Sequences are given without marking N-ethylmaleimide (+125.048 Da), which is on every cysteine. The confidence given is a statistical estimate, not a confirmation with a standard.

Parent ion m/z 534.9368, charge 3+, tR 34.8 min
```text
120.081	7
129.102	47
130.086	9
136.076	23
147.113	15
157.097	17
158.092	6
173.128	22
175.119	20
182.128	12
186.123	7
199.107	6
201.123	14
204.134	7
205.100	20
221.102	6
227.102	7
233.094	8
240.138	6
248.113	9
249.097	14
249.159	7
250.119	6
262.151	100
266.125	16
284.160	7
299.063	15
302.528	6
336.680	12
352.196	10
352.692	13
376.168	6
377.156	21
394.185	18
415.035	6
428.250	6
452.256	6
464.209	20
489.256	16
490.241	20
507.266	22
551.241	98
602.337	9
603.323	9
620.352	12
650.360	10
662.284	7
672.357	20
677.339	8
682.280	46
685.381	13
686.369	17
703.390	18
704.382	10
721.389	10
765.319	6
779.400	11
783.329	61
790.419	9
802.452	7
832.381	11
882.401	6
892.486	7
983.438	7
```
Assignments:
y1-NH3	158.09
int. TV-CO	173.13
y1	175.12
int. TV	201.12
int. TM-CO	205.10
int. TM	233.09
b2-H2O	248.11
b2-NH3	249.10
y2	262.15
b2	266.13
b6-H2O++	352.20
b6-NH3++	352.69
b3-H2O	376.17
b3-NH3	377.16
b3	394.19
b8-H2O++	452.26
y4	464.21
b4-H2O	489.26
b4-NH3	490.24
b4	507.27
y5	551.24
b5-H2O	602.34
b5-NH3	603.32
b5	620.35
y6	682.28
b6-H2O	703.39
b6-NH3	704.38
b6	721.39
y7-H2O	765.32
y7	783.33
b7-H2O	802.45
y8	882.40
y9	983.44
What it could be:
1) QHQLITVTMSSDSR: 0.99
PTMs: none
Elemental formula: C65H111N21O24S
Monoisotopic mass: 1601.7832 Da
Matched intensity: 66%
Backbone bonds with an ion: 11 of 13
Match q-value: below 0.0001
Taxon: Rattus norvegicus
Neutral mass: 1601.789 Da
Stretches of unproven order: Q1-H2, S11-D12

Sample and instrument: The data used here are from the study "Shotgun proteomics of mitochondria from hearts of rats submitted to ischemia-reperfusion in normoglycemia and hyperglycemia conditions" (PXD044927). organism=Rattus norvegicus. Conditions of this sample: material: cardiac mitochondria; treatment: ex vivo ischemia-reperfusion; medium: hyperglycemic Krebs-Henseleit buffer. Digestion: trypsin. Data were collected on Q Exactive HF.